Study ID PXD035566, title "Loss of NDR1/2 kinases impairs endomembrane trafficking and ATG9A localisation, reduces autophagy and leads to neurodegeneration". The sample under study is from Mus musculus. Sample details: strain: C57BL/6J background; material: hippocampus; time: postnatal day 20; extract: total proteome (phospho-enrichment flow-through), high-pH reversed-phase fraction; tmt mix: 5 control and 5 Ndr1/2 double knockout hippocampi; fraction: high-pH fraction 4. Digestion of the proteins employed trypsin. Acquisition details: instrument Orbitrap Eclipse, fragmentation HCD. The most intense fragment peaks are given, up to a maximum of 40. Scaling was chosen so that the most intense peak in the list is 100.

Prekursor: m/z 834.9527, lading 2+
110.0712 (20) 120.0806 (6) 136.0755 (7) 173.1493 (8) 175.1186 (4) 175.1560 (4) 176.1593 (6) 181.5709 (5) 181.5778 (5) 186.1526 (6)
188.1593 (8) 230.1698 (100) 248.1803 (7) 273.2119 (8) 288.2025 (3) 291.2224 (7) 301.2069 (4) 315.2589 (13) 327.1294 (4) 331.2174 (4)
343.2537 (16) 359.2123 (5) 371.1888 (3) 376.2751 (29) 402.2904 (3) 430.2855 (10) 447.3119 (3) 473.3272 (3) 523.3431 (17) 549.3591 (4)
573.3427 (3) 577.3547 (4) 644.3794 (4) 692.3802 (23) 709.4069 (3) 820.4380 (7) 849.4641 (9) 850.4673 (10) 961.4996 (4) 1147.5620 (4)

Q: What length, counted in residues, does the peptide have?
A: A total of 10 residues.

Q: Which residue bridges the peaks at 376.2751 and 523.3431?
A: A gap of 147.0680 fits phenylalanine (F), residue mass 147.0684.

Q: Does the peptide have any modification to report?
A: Yes, the following: a TMT 6/10/11-plex tag on the N-terminus and a TMT 6/10/11-plex tag on K10.

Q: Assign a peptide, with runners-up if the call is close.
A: [TMT6plex]-LSFDQPNDFK[TMT6plex]
Confidence in the match: very high, 99%
Other possibilities: none

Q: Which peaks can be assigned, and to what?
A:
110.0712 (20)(n/a) 120.0806 (6)(imm(F)) 136.0755 (7)(n/a) 173.1493 (8)(n/a) 175.1186 (4)(n/a) 175.1560 (4)(n/a) 176.1593 (6)(n/a) 181.5709 (5)(n/a) 181.5778 (5)(n/a) 186.1526 (6)(n/a)
188.1593 (8)(n/a) 230.1698 (100)(intact tag) 248.1803 (7)(n/a) 273.2119 (8)(n/a) 288.2025 (3)(n/a) 291.2224 (7)(n/a) 301.2069 (4)(n/a) 315.2589 (13)(a1) 327.1294 (4)(int PND) 331.2174 (4)(n/a)
343.2537 (16)(b1) 359.2123 (5)(n/a) 371.1888 (3)(n/a) 376.2751 (29)(y1) 402.2904 (3)(a2) 430.2855 (10)(b2) 447.3119 (3)(n/a) 473.3272 (3)(n/a) 523.3431 (17)(y2) 549.3591 (4)(a3)
573.3427 (3)(n/a) 577.3547 (4)(b3) 644.3794 (4)(n/a) 692.3802 (23)(b4) 709.4069 (3)(n/a) 820.4380 (7)(b5) 849.4641 (9)(y5) 850.4673 (10)(n/a) 961.4996 (4)(n/a) 1147.5620 (4)(n/a)

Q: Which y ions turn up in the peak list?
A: y1, y2 and y5.

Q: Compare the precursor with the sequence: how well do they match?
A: Since the calculated m/z is 834.9535, the error works out to -1.0 ppm.

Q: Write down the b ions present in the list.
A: b1, b2, b3, b4 and b5.

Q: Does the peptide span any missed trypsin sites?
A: Zero missed sites.